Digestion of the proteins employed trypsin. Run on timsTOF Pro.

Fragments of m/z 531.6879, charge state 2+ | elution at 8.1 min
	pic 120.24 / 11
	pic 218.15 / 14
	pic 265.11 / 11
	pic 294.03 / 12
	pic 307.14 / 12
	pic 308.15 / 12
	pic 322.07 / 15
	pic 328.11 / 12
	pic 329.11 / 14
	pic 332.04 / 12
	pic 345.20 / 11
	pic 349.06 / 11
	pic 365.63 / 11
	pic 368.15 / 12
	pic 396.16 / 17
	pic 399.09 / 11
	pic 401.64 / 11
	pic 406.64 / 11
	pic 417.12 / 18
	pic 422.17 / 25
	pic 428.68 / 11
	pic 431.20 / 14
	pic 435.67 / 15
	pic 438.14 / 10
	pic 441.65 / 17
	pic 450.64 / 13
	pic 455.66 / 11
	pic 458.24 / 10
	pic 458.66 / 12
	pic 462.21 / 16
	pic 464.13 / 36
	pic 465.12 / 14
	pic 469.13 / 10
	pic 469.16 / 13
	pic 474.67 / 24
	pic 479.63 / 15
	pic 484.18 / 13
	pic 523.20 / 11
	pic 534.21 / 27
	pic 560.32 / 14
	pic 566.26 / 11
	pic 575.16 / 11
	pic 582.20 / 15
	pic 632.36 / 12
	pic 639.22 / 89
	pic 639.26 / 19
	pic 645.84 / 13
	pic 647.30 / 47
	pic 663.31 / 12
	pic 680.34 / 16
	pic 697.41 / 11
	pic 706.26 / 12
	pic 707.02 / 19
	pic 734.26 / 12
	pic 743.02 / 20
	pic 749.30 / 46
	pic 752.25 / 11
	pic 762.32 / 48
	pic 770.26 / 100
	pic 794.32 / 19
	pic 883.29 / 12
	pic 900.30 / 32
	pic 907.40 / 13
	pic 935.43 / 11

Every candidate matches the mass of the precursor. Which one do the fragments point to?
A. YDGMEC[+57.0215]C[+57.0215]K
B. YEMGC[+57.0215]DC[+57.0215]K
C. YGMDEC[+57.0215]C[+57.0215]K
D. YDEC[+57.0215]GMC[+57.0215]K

B. Matched b and y ion counts: 1 for A, 5 for B, 1 for C and 1 for D.

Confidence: almost certain
Fragment assignments: y2 307.14; a3 396.16; y3 422.17; internal MGC[+57.0215]D 464.13; y4 582.20; y5 639.22; y6-H2O 752.25; y6 770.26